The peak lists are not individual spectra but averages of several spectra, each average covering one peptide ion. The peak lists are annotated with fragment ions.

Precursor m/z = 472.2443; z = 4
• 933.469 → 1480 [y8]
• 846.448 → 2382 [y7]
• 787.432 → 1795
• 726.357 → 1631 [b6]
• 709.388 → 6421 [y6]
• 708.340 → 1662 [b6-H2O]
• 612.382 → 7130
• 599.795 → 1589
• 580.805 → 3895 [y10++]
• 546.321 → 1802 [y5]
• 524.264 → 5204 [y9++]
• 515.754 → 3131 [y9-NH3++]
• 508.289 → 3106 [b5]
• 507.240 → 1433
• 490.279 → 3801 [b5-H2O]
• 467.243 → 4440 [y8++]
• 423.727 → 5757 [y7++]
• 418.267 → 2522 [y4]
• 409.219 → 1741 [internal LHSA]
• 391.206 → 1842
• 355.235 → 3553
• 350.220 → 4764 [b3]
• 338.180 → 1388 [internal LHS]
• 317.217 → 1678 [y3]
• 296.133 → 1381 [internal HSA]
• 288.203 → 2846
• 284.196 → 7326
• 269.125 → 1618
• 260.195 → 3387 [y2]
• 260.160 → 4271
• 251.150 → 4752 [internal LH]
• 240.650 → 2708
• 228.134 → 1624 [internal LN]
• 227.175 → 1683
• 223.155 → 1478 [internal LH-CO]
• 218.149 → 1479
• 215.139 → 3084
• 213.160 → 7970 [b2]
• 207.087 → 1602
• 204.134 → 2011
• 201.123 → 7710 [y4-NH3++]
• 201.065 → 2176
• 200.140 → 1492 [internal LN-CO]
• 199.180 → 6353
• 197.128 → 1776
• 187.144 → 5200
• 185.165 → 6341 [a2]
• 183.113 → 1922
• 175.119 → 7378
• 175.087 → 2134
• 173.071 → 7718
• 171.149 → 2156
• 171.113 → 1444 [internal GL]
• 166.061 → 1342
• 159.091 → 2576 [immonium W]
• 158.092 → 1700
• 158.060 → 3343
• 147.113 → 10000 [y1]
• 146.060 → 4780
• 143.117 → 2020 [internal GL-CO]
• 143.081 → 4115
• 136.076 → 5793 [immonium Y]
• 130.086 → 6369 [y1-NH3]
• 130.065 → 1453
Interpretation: VLHSAW(diox)LNSHYQTGLK
Estimated probability: 99%
Close rivals: n/a
Mods: dioxidation on W6; Elemental formula: C85H128N24O25; Calculated mass: 1884.9482 Da; Intensity explained: 55%; Bond coverage: 13 of 15; From protein: Magnesium-transporting ATPase, P-type 1 (mgtA, P0ABB8); Residues: 399-414; Stretches of unproven order: V1-L2, S4-A5

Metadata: organism=Escherichia coli. Fragmentation by HCD.